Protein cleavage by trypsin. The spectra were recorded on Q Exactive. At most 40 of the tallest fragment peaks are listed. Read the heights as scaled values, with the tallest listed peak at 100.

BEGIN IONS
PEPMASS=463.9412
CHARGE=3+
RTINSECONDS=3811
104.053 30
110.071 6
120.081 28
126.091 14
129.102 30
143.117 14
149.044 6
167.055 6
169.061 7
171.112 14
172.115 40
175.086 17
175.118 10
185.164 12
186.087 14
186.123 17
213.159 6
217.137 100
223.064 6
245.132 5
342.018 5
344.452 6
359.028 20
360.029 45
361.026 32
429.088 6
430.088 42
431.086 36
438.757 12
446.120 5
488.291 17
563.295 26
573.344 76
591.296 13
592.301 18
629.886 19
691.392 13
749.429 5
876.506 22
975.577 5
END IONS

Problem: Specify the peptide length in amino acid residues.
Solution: Its length is 13 residues.

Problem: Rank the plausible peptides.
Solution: MIGLVGKKVGMTR [high]

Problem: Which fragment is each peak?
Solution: 175.12 = y1, 563.30 = y5, 691.39 = y6, 876.51 = y8, 438.76 = y8^2+, 975.58 = y9, 488.29 = y9^2+, 573.34 = y11^2+, 629.89 = y12^2+, 245.13 = b2, 217.14 = a2, 143.12 = int. IG-28, 171.11 = int. IG, 185.16 = int. LV-28, 186.12 = int. GK, 213.16 = int. LV, 104.05 = M immonium